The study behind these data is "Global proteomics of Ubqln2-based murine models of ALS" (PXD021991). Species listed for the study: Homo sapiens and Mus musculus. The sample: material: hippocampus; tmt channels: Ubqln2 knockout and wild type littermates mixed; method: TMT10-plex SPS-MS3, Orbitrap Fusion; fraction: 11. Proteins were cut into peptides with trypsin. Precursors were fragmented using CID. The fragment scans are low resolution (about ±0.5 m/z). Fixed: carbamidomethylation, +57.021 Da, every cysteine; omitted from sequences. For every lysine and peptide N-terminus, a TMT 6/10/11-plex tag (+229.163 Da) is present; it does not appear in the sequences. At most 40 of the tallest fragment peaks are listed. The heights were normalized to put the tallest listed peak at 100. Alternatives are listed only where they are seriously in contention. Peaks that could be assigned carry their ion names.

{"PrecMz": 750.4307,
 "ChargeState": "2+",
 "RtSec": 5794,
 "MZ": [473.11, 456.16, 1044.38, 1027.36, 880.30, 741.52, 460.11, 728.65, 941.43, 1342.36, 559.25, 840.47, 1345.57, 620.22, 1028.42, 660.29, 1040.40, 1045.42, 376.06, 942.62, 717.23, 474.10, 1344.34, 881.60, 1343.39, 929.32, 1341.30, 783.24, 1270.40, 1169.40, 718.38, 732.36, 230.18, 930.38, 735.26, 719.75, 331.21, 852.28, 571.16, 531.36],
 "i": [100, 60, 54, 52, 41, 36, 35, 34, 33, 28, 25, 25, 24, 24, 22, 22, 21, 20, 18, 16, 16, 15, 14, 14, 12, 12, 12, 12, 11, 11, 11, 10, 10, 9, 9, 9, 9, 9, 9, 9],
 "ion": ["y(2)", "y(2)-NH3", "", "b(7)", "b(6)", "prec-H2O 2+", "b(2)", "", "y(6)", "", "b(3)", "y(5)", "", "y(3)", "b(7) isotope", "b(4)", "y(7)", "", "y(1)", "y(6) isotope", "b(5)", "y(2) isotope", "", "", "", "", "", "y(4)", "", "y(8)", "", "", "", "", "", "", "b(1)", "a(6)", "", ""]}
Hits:
  TEVTGYFPK [99%]
Modifications: only the fixed ones
Chemical formula: C65[13C]8H112N12[15N]2O19
Share of listed intensity explained: 66%
Backbone bonds with an ion: 8 of 8
Protein: Lysosomal alpha-glucosidase (Gaa, P70699)
Position in protein: 761-769
Taxon: Mus musculus
Precursor neutral mass: 1498.847 Da